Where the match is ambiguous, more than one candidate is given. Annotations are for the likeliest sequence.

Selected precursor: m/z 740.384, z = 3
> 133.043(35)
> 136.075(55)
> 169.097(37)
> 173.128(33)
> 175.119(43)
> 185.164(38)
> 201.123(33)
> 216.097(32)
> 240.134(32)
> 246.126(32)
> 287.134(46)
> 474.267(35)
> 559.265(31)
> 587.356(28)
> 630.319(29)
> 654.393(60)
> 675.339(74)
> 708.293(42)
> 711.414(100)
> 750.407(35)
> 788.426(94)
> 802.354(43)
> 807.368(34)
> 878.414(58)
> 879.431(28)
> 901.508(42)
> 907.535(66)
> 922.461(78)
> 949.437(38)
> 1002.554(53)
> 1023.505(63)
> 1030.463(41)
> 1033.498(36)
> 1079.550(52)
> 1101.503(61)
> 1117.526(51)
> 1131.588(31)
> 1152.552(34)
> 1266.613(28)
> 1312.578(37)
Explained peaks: 175.119 is y1, 474.267 is y4, 587.356 is y5, 750.407 is y6, 922.461 is y8, 1023.505 is y9, 1152.552 is y10, 1312.578 is y11, 654.393 is b6, 711.414 is b7, 907.535 is b9, 133.043 is imm(C(cam)), 136.075 is imm(Y)
Top hit: IRADVVGPVC(cam)ETGDYLALDR 0.90
Modifications: carbamidomethylation on C10; Explained intensity: 37%; Backbone bonds with an ion: 10 of 19; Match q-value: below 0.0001; Neutral mass: 2218.130 Da
Apparently also in the isolation window: AHYALMDIDAPAAAVQEM(ox)ER, charge 3, m/z 740.01; its peaks: 708.293 is y5, 802.354 is b7, 807.368 is y6, 949.437 is y8, 1030.463 is b9, 1101.503 is b10, 1117.526 is y10

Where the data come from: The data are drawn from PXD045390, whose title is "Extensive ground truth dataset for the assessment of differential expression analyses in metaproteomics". The digestion used trypsin. Acquired on Orbitrap Exploris 480 with HCD.